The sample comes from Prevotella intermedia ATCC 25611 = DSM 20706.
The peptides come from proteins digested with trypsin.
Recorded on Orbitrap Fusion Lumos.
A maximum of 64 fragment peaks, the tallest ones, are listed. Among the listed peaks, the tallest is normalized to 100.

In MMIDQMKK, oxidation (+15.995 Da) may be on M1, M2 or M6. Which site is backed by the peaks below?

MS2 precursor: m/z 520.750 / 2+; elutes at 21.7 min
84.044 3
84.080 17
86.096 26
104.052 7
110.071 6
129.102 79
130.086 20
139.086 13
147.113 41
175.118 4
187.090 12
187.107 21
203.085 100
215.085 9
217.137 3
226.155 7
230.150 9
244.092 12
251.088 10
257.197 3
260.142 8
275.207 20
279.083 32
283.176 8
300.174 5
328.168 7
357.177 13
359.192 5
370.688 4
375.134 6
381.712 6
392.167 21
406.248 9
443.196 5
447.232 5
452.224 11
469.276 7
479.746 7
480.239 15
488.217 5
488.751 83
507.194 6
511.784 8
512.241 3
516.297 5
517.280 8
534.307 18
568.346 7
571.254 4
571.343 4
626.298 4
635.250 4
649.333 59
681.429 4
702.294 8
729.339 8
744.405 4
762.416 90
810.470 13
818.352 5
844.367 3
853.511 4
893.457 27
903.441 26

Answer: M1 (M(ox)MIDQMKK). M1 accounts for y7^2 at 447.232 and y7 at 893.457, which M2 cannot do. Take b2 at 279.083, y5 at 649.333 and y6 at 762.416: this evidence fits M1 and not M6.

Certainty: very strong, 99%
Assigned peaks:
- 84.044: Imm-Q-17
- 84.080: Imm-K-17
- 86.096: Imm-L/I
- 104.052: Imm-M
- 129.102: y1-18
- 130.086: y1-17
- 147.113: y1
- 215.085: b2-64
- 244.092: int. DQ
- 251.088: a2
- 257.197: y2-18
- 260.142: int. MK
- 275.207: y2
- 279.083: b2
- 328.168: b3-64
- 357.177: int. IDQ
- 375.134: int. DQM
- 381.712: y6^2
- 392.167: b3
- 406.248: y3
- 443.196: b4-64
- 447.232: y7^2
- 488.217: int. MIDQ
- 488.751: p-64^2
- 507.194: b4
- 512.241: p-17^2
- 516.297: y4-18
- 517.280: y4-17
- 534.307: y4
- 571.254: b5-64
- 635.250: b5
- 649.333: y5
- 702.294: b6-64
- 744.405: y6-18
- 762.416: y6
- 893.457: y7